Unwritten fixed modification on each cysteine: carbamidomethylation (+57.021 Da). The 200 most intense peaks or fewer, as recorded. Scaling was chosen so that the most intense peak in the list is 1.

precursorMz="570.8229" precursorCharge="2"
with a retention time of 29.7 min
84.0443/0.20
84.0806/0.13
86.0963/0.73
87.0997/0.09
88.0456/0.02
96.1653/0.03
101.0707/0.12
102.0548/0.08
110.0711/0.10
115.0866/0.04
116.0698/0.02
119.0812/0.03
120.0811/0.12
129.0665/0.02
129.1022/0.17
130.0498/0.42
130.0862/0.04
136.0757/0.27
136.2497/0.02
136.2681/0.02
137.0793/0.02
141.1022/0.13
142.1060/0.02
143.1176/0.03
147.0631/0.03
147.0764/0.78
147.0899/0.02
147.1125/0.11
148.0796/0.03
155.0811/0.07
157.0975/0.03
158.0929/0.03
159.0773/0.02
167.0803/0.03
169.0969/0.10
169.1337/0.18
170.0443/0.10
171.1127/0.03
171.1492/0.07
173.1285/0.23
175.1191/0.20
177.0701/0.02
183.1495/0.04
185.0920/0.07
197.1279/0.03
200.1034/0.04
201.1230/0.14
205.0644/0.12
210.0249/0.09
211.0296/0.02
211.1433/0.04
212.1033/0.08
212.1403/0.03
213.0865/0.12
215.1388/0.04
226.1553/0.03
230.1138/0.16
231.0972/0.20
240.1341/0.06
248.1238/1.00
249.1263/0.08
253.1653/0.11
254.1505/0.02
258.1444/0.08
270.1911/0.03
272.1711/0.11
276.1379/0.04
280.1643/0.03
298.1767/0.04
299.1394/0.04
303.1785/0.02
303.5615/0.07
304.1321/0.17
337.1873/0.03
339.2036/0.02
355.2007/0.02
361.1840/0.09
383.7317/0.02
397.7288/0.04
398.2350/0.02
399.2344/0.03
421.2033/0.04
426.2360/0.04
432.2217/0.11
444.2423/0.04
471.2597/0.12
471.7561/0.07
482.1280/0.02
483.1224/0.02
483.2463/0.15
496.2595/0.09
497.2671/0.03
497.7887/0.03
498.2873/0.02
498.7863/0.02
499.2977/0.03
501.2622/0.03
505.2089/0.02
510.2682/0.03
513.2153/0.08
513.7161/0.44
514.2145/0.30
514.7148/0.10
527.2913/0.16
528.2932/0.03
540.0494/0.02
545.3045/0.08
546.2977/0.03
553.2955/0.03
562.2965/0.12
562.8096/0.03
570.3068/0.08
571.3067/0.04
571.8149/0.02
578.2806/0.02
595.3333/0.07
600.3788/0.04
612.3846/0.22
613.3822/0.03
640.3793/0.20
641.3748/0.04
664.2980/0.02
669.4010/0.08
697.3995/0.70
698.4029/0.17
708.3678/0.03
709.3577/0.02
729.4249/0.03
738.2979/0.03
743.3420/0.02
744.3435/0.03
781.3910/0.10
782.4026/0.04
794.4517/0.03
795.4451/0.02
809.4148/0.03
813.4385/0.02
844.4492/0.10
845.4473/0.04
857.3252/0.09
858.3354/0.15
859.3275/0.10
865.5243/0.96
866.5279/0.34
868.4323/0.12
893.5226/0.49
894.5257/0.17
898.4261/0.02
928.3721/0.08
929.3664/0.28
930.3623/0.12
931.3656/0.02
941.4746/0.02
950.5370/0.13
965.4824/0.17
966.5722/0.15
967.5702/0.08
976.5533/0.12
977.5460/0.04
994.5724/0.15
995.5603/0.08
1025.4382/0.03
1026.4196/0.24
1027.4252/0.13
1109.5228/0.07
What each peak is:
84.0443  E-H2O immonium
86.0963  L/I immonium
87.0997  L/I immonium M+1
101.0707  Q immonium
102.0548  E immonium
129.0665  y1-H2O
130.0498  y1-NH3
147.0764  y1
148.0796  y1 M+1
230.1138  y2-H2O
231.0972  y2-NH3
248.1238  y2
249.1263  y2 M+1
253.1653  b2-NH3
254.1505  internal GPV
270.1911  b2
280.1643  internal PVT-H2O
298.1767  internal PVT
397.7288  b7++
399.2344  b3
426.2360  y4-H2O
444.2423  y4
483.2463  y5-H2O
497.7887  b9++
498.2873  b9++ M+1
498.7863  b9++ M+2
499.2977  a4
501.2622  y5
510.2682  b4-NH3
527.2913  b4
528.2932  b4 M+1
612.3846  a5
613.3822  a5 M+1
640.3793  b5
669.4010  a6
697.3995  b6
698.4029  b6 M+1
794.4517  b7
865.5243  a8
866.5279  a8 M+1
893.5226  b8
894.5257  b8 M+1
966.5722  a9
967.5702  a9 M+1
976.5533  b9-H2O
994.5724  b9
Sequences that fit:
1. LREQLGPVTQ (near certain, 99%)
Modifications: none; Formula: C49H85N15O16; Theoretical neutral mass: 1139.6299 Da; Precursor mass error: +1.2 ppm; Explained intensity: 50%; Bonds covered: 8 of 9; Protein: Apolipoprotein A-I (APOA1, P02647); Protein's organism: Homo sapiens; Order not shown by the fragments: L1-R2

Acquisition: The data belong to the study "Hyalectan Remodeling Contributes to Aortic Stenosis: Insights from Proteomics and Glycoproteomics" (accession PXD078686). The sample originates from Homo sapiens. Experimental condition: material: aortic valve leaflet; extract: 4 M guanidine hydrochloride extract (core matrisome), deglycosylated. Proteolysis was carried out with trypsin. The spectra come from Q Exactive HF, and fragmentation was by HCD.